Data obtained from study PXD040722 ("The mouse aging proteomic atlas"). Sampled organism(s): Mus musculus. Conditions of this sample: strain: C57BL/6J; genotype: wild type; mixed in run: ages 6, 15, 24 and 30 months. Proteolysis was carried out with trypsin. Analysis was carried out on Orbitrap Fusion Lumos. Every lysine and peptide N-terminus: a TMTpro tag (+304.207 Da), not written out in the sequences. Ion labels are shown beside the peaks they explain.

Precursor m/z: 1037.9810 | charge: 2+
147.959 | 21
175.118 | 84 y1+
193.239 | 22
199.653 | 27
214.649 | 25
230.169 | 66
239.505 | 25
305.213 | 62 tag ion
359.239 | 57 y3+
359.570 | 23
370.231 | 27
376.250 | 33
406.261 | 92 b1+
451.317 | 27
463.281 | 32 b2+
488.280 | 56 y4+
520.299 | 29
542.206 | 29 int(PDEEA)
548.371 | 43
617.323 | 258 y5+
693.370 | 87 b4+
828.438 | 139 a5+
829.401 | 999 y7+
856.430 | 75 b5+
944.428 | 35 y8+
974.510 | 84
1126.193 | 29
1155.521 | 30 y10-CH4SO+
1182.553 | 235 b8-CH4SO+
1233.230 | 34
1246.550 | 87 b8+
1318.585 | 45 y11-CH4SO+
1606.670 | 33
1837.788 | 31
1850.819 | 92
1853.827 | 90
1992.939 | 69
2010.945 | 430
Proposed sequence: TGTEYM[+15.9949]QDPDEEALR
Estimated probability: 0.99
Modifications: oxidation on M6; Theoretical neutral mass: 2073.9486 Da; Precursor error: -0.5 ppm; Source protein: LIM domain-binding protein 3 (Ldb3, Q9JKS4); Residues: 279-293; Organism: Mus musculus; Measured neutral mass: 2073.947 Da; Order not fixed by the main ion series: T3-E4, M6-Q7, P9-D10, A13-L14